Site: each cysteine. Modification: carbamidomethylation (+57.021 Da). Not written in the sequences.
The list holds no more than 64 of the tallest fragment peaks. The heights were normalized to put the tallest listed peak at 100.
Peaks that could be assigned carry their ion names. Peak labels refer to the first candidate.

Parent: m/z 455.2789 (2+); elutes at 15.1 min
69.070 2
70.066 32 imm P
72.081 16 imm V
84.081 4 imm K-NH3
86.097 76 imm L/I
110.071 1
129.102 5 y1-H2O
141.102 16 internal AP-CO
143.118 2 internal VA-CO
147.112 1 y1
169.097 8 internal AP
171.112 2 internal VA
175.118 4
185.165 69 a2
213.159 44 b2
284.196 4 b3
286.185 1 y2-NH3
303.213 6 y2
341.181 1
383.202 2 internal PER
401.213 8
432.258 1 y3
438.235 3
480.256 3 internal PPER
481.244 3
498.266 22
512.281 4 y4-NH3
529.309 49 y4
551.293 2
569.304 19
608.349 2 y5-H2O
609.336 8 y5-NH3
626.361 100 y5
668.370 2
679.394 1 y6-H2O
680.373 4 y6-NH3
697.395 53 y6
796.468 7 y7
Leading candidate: IVAPPERK
Conf.: very high
Competing matches: none close
Modifications: none | Molecular formula: C41H72N12O11 | Monoisotopic mass: 908.5444 Da | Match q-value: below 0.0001 | Observed mass: 908.543 Da

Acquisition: Sample source (organism): Schistosoma mansoni. Digestion was done with trypsin.